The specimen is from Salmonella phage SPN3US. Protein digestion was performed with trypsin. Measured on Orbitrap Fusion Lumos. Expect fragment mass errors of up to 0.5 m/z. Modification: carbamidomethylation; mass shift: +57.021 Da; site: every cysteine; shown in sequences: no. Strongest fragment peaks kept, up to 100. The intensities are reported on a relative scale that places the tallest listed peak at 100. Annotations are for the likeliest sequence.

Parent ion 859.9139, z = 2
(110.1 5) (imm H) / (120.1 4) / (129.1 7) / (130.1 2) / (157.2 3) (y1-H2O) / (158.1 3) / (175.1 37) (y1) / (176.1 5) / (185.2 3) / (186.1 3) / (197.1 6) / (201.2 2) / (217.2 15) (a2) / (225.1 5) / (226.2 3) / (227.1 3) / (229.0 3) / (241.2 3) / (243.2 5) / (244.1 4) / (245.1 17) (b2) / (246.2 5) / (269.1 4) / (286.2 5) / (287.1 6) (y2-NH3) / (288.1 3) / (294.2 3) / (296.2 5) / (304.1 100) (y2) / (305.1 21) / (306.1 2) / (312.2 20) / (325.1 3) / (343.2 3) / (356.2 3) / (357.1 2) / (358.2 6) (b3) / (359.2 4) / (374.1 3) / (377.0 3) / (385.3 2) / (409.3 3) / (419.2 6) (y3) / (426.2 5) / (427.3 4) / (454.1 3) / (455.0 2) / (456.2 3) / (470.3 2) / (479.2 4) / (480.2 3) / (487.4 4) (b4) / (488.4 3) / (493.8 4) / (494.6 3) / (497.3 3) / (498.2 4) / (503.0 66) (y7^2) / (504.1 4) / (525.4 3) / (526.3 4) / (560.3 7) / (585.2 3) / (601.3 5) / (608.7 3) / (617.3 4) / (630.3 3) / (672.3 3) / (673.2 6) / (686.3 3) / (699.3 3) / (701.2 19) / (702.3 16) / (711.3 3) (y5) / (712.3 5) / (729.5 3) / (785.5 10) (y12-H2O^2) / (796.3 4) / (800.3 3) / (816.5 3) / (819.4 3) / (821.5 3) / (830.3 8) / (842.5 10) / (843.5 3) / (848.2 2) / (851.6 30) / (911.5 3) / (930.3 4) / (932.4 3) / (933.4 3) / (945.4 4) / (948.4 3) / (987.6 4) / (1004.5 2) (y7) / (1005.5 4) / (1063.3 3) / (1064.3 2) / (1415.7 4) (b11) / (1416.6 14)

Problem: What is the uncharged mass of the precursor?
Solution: Computed: 1717.813 Da. Method: (m/z − 1.00728) × 2.

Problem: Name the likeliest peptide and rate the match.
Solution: MLLELDHRYEDER
Probability correct: 0.99

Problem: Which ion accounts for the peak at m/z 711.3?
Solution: The signal at m/z 711.3 is annotated y5: the last 5 residues (YEDER), charge 1+.

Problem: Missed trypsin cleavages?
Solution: 1, located after R8.

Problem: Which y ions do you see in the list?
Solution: y1, y2, y3, y5 and y7.